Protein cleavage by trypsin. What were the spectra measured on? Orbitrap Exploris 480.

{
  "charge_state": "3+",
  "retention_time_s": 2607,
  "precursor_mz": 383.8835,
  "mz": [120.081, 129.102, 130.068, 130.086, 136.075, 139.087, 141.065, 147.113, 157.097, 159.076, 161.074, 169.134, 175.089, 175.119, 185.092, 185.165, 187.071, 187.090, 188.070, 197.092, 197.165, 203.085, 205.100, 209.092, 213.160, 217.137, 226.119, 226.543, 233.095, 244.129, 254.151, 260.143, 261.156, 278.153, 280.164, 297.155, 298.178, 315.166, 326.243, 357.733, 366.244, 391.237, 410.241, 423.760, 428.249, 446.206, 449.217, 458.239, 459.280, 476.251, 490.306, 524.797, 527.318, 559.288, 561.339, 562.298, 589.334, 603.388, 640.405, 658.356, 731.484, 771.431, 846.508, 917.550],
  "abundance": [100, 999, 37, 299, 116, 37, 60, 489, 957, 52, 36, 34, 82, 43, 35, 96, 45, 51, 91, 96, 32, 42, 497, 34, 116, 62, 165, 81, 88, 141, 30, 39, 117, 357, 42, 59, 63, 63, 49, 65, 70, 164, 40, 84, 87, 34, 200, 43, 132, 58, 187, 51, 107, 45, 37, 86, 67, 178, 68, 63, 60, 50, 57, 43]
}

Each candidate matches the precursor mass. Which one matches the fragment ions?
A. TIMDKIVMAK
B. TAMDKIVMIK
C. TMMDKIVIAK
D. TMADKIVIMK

Option D. How many b and y ions does each candidate match? 3 for A, 9 for B, 5 for C and 13 for D.

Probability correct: 99%
Ions assigned:
129.10	y(1)-18
130.09	y(1)-17
147.11	y(1)
205.10	a(2)
233.10	b(2)
260.14	y(2)-18
278.15	y(2)
315.17	internal-ADK
326.24	internal-IVI
357.73	y(6)-17^2
366.24	y(6)^2
391.24	y(3)
423.76	y(7)^2
428.25	internal-ADKI
446.21	internal-MADK
459.28	y(8)^2
490.31	y(4)
524.80	y(9)^2
603.39	y(5)
731.48	y(6)
846.51	y(7)
917.55	y(8)